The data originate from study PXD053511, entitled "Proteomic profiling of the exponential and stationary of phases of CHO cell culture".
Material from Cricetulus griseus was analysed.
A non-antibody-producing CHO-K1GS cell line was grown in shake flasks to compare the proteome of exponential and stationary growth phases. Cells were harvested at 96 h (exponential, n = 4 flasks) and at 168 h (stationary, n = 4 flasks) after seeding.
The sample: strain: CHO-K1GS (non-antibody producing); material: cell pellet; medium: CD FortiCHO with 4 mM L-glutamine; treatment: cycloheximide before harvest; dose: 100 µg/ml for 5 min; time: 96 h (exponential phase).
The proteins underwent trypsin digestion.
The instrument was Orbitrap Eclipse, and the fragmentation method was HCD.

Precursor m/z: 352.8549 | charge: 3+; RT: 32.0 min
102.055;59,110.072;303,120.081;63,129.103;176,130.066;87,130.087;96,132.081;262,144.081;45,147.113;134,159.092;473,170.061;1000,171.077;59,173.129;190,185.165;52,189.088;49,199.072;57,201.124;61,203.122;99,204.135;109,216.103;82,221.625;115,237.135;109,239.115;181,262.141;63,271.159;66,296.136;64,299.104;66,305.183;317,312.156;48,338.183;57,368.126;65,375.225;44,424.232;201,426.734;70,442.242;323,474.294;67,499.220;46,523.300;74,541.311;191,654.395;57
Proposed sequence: WESLVHTGK
Confidence: very high
Share of listed intensity explained: 60%
Bonds covered: 6 of 8
From protein: Thyroid hormone receptor-associated protein 3 (Thrap3, A0A8C2LF43)
Location: 469-477
Peaks accounted for:
102.055;59 "immonium E",110.072;303 "immonium H",120.081;63 "unknown",129.103;176 "y1-H2O+",130.066;87 "unknown",130.087;96 "y1-NH3+",132.081;262 "unknown",144.081;45 "unknown",147.113;134 "y1+",159.092;473 "immonium W",170.061;1000 "unknown",171.077;59 "unknown",173.129;190 "internal-SL-CO",185.165;52 "unknown",189.088;49 "unknown",199.072;57 "unknown",201.124;61 "internal-SL",203.122;99 "unknown",204.135;109 "y2+",216.103;82 "unknown",221.625;115 "y4++",237.135;109 "internal-VH",239.115;181 "internal-HT",262.141;63 "unknown",271.159;66 "y5++",296.136;64 "internal-HTG",299.104;66 "unknown",305.183;317 "y3+",312.156;48 "unknown",338.183;57 "internal-VHT",368.126;65 "unknown",375.225;44 "unknown",424.232;201 "y4-H2O+",426.734;70 "y8-H2O++",442.242;323 "y4+",474.294;67 "unknown",499.220;46 "unknown",523.300;74 "y5-H2O+",541.311;191 "y5+",654.395;57 "y6+"